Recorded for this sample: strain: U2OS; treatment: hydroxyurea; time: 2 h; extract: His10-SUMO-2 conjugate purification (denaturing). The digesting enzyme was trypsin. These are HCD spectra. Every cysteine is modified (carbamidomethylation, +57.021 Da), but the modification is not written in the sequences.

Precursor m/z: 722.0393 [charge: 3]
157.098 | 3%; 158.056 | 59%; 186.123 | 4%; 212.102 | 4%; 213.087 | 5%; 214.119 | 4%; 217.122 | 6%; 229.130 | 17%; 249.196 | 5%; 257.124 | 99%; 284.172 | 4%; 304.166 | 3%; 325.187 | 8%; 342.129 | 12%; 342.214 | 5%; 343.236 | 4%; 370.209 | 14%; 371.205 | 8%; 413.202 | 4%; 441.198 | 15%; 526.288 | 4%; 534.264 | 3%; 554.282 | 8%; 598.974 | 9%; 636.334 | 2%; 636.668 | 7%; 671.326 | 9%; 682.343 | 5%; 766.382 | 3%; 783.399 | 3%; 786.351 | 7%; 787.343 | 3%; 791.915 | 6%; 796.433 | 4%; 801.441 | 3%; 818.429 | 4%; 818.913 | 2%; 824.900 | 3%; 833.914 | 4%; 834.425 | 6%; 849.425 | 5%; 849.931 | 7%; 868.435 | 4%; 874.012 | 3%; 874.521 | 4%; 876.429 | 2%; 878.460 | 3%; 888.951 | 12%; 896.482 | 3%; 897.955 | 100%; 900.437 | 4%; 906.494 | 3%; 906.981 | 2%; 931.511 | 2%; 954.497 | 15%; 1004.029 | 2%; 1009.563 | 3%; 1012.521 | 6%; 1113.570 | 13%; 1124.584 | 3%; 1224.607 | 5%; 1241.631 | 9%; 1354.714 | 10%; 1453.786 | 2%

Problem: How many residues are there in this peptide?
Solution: 18 amino acid residues.

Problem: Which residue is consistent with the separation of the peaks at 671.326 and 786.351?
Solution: The peaks are 115.025 apart, matching aspartate (D) with residue mass 115.027.

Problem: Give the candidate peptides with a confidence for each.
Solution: [Carbamyl]-NVIPDEVLQTLLDHYSHK (0.99)

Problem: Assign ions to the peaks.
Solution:
* 897.955 = y15 2+
* 257.124 = b2
* 158.056 = b1
* 229.130 = a2
* 441.198 = int PDEV
* 954.497 = y16 2+
* 370.209 = b3
* 1113.570 = y9
* 888.951 = b15-NH3 2+
* 342.129 = int PDE
* 1354.714 = y11
* 671.326 = y5
* 598.974 = y15 3+
* 1241.631 = y10
* 554.282 = int PDEVL
* 371.205 = y3
* 636.668 = y16 3+
* 786.351 = y6
* 849.931 = y14 2+ 13C
* 791.915 = y13 2+
* 1012.521 = y8
* 213.087 = int PD
* 1224.607 = y10-NH3
* 342.214 = a3
* 849.425 = y14 2+
* 682.343 = int PDEVLQ
* 284.172 = y2
* 783.399 = y13-NH3 2+
* 534.264 = y4
* 1453.786 = y12
* 1004.029 = y17 2+